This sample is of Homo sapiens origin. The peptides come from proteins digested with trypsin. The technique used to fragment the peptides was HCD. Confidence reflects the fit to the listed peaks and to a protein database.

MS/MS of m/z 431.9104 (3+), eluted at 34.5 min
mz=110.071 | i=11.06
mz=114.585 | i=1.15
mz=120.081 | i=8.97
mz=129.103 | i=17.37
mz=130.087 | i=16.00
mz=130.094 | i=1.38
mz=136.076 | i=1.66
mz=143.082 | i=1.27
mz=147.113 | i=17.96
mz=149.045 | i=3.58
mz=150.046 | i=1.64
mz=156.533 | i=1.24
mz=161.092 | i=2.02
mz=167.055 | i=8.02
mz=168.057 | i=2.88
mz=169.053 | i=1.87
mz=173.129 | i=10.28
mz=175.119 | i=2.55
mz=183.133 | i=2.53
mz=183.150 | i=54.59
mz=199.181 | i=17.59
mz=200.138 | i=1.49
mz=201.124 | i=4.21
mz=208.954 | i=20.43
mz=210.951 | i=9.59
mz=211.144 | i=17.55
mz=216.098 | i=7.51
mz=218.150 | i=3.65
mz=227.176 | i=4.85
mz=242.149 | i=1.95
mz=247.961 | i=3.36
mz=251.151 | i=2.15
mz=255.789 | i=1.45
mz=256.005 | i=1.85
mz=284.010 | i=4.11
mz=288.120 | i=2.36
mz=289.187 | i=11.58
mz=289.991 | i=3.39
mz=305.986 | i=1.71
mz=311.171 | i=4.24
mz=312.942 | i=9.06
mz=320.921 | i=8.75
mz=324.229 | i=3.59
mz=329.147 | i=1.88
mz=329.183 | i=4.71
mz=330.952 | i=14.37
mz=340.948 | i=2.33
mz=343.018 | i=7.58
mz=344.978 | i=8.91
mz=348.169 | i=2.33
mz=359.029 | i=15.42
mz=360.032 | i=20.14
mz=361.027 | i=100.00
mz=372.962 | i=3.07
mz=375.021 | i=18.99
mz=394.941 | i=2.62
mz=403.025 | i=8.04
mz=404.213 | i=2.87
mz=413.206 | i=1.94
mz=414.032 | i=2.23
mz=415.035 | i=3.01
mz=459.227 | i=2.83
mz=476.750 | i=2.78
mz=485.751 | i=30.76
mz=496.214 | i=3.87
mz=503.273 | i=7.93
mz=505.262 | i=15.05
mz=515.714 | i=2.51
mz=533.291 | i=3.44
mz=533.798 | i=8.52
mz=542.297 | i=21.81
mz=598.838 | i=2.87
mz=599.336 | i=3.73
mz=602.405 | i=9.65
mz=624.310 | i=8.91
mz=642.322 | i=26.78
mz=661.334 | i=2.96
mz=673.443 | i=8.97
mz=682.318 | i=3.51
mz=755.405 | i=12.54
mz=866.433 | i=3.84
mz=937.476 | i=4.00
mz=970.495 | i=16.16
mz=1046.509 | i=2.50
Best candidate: PLLSQIHTDAAK (0.99)
Molecular formula: C57H96N16O18; Cleavages seen: 10 of 11; Measured neutral mass: 1292.709 Da; Stretches of unproven order: S4-Q5
Fragment matches: 110.071 = immonium H | 129.103 = y1-H2O | 130.087 = y1-NH3 | 147.113 = y1 | 183.150 = a2 | 200.138 = y2-H2O | 201.124 = y2-NH3 | 211.144 = b2 | 218.150 = y2 | 288.120 = int. TDA | 289.187 = y3 | 311.171 = int. LSQ-H2O | 324.229 = b3 | 329.183 = int. LSQ | 404.213 = y4 | 476.750 = y9-H2O^2 | 485.751 = y9^2 | 503.273 = b9^2 | 505.262 = y5 | 533.291 = y10-H2O^2 | 542.297 = y10^2 | 598.838 = y11^2 | 599.336 = y11^2 isotope | 624.310 = y6-H2O | 642.322 = y6 | 755.405 = y7 | 866.433 = y8-NH3 | 970.495 = y9